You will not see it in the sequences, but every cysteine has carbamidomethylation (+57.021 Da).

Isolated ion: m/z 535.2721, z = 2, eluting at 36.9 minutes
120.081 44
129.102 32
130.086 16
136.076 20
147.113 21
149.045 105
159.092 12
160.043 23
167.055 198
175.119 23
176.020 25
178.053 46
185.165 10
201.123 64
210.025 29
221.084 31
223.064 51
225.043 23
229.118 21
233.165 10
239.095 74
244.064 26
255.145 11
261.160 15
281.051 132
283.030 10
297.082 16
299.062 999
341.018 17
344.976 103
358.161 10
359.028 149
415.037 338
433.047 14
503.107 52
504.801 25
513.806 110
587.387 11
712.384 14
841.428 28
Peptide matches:
1. DLEILETSK with a sodium ion in place of a proton (+21.982 Da) (unlocalised) [40%]
2. anything else [60%]
Annotation: 129.102 [y1-H2O]; 130.086 [y1-NH3]; 147.113 [y1]; 201.123 [a2]; 229.118 [b2]; 358.161 [b3]; 712.384 [y6]; 841.428 [y7]

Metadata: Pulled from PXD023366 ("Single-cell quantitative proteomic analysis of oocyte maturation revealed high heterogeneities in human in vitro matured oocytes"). Sample species: Homo sapiens. Digested with trypsin. Instrument: Q Exactive HF, HCD.